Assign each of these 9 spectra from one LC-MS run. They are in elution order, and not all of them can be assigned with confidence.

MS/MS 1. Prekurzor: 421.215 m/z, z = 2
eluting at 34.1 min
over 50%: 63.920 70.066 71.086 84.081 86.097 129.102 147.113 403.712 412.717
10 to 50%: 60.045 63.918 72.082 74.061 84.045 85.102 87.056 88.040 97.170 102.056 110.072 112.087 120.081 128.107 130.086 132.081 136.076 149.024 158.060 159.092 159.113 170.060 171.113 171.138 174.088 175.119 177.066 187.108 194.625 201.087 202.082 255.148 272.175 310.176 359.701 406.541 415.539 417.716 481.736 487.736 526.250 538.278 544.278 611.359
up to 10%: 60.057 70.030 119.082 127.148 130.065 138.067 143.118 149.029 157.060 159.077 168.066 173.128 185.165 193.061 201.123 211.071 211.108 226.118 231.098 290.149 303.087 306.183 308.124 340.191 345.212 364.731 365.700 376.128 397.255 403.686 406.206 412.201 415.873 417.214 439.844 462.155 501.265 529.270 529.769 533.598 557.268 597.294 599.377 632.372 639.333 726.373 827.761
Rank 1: not identified

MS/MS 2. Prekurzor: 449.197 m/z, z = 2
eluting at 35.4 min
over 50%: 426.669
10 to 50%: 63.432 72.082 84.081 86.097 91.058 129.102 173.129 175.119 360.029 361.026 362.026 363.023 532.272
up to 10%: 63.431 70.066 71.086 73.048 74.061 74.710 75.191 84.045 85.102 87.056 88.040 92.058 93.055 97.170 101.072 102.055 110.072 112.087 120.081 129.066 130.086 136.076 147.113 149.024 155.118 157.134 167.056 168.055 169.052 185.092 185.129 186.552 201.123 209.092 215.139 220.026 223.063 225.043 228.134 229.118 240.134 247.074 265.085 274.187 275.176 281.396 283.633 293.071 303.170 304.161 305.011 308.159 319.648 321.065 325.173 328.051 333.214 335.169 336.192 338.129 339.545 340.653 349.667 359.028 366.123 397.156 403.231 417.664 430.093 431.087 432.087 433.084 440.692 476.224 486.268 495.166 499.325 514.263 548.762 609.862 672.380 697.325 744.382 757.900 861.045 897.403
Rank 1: no reliable match

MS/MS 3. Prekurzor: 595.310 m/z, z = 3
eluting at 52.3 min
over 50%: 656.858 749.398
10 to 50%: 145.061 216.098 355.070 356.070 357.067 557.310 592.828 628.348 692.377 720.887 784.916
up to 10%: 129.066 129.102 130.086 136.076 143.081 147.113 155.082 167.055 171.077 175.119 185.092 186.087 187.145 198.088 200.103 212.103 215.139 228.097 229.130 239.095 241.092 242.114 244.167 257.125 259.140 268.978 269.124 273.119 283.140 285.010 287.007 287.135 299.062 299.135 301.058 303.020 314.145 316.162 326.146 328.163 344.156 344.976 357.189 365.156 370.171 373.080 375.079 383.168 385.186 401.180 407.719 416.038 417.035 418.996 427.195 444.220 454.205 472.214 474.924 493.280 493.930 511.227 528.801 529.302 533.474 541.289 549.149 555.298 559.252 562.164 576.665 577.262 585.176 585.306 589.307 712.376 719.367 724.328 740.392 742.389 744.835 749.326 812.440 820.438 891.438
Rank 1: no reliable match

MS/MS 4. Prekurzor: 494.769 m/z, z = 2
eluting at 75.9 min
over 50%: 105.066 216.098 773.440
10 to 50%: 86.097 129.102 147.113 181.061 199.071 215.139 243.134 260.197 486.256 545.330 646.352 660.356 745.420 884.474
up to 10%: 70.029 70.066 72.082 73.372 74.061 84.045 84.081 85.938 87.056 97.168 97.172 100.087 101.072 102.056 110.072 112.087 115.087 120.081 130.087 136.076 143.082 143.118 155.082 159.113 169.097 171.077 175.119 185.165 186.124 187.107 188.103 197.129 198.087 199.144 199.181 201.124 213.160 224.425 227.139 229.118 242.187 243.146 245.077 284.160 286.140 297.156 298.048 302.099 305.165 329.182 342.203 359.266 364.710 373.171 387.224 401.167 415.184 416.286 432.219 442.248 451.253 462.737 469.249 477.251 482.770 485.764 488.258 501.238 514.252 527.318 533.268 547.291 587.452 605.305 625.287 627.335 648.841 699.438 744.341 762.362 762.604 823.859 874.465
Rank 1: SQIDEGVLK
Confidence: confident
Runners-up: none
Ion assignments: 216.098 = b2, 773.440 = y7, 660.356 = y6, 86.097 = imm L/I, 545.330 = y5, 129.102 = y1-H2O, 199.071 = b2-NH3, 260.197 = y2, 147.113 = y1, 884.474 = y8-NH3, 486.256 = prec-NH3++, 84.081 = imm K-NH3, 442.248 = y8-H2O++, 72.082 = imm V, 416.286 = y4, 130.087 = y1-NH3, 401.167 = int DEGV, 188.103 = a2, 102.056 = imm E, 329.182 = b3, 84.045 = imm E-H2O, 198.087 = b2-H2O, 302.099 = int DEG, 101.072 = imm Q, 527.318 = y5-H2O, 286.140 = int EGV, 213.160 = int VL, 229.118 = int ID, 359.266 = y3, 185.165 = int VL-CO, 242.187 = y2-H2O, 415.184 = int IDEG, 387.224 = y7++, 245.077 = int DE, 451.253 = y8++, 485.764 = prec-H2O++, 201.124 = int ID-CO
Apparently also in the isolation window: LEVLTQER, 2+, precursor 494.28. Ions: 175.119 = y1, 243.134 = b2, 342.203 = b3, 432.219 = y3, 533.268 = y4, 646.352 = y5, 745.420 = y6, 874.465 = y7

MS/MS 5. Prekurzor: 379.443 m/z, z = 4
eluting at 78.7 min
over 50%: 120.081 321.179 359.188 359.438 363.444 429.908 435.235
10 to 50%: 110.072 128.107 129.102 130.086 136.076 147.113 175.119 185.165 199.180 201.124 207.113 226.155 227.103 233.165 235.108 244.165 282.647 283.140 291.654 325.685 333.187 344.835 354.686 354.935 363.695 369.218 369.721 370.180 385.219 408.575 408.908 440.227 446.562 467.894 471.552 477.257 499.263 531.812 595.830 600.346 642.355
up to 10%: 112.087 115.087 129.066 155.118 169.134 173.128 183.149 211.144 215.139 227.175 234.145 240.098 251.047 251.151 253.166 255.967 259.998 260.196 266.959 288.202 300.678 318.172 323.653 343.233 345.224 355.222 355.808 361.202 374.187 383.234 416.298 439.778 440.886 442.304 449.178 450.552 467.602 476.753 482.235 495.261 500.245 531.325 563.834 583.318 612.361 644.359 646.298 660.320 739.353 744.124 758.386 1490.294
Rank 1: IRDNM(+15.99)IDFYRR
Confidence: fairly confident
Runners-up: none
Ion assignments: 120.081 = imm F, 321.179 = y4++, 363.444 = prec-CH4SO++++, 435.235 = y6++, 499.263 = b4, 175.119 = y1, 363.695 = prec-CH4SO++++ iso1, 136.076 = imm Y, 467.894 = y10+++, 370.180 = y5-NH3++, 385.219 = b3, 477.257 = y3-NH3, 112.087 = imm R-NH3, 646.298 = b5, 253.166 = b2-NH3, 323.653 = b5++, 739.353 = y5-NH3, 500.245 = y7-NH3++, 482.235 = b4-NH3

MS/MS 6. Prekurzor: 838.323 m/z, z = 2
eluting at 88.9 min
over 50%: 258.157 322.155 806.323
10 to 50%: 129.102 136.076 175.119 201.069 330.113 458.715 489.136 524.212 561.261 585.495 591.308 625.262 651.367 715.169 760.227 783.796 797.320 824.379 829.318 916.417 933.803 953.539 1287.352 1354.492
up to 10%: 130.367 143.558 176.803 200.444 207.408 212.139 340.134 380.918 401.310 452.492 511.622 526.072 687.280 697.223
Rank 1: C(+125.05)TSC(+125.05)DYKTSDM(+15.99)R
Confidence: fairly confident
Runners-up: none
Ion assignments: 806.323 = prec-CH4SO++, 322.155 = y2, 258.157 = y2-CH4SO, 1354.492 = b10, 625.262 = y5, 916.417 = y7, 760.227 = b5, 524.212 = y4, 175.119 = y1, 561.261 = y5-CH4SO, 829.318 = prec-H2O++, 136.076 = imm Y, 330.113 = b2, 201.069 = a1, 458.715 = y7++

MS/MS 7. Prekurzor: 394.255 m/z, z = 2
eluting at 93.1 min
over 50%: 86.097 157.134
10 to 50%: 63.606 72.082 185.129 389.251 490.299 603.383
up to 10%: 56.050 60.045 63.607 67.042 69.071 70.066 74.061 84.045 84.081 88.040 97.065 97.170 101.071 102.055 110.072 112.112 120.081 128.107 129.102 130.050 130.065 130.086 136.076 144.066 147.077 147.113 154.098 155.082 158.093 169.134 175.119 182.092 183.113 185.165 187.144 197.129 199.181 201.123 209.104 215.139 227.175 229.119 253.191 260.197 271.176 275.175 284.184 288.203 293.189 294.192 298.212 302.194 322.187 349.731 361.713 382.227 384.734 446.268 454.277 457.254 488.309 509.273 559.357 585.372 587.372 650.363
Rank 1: ALITTLR
Confidence: leaning
Runners-up: none
Ion assignments: 86.097 = imm L/I, 157.134 = a2, 603.383 = y5, 490.299 = y4, 185.129 = b2, 389.251 = y3, 175.119 = y1, 74.061 = imm T, 199.181 = int LI-CO, 187.144 = int IT-CO, 302.194 = y5++, 215.139 = int IT, 585.372 = y5-H2O, 227.175 = int LI, 288.203 = y2, 349.731 = y6-H2O++, 271.176 = y2-NH3, 158.093 = y1-NH3, 197.129 = int IT-H2O, 298.212 = b3, 293.189 = y5-H2O++

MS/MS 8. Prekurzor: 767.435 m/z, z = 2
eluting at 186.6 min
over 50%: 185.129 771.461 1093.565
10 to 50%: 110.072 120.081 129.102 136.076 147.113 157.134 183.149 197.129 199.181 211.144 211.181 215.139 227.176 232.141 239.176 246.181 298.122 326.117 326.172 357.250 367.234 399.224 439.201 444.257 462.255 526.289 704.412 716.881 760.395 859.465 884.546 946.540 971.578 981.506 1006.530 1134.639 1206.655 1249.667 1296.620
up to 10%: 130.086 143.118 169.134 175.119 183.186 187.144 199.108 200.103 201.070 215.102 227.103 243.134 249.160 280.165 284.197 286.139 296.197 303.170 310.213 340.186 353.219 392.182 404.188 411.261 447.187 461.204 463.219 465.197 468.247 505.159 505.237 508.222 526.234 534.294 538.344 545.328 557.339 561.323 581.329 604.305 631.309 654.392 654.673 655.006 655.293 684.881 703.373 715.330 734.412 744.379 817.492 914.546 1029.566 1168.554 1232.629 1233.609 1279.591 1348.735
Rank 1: no reliable match

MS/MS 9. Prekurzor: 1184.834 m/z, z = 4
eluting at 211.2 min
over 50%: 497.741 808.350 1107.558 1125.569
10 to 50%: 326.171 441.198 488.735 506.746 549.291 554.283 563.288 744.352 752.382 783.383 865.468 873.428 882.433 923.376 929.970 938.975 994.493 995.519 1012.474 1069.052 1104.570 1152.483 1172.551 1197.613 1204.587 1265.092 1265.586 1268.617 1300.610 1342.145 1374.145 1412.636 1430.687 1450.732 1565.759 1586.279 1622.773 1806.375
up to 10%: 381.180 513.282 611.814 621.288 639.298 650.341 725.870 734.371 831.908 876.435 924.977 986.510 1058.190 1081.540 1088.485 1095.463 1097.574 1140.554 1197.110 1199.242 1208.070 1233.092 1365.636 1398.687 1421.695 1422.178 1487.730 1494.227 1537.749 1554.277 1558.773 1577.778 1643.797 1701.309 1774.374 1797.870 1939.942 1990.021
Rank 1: no confident match

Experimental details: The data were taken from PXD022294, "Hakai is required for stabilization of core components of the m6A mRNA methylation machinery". Sample: Drosophila melanogaster. Conditions of this sample: strain: S2R+; material: cells; genotype: control knockdown (lacZ dsRNA). Digestion protease: trypsin. Spectra were recorded on Q Exactive Plus using HCD fragmentation.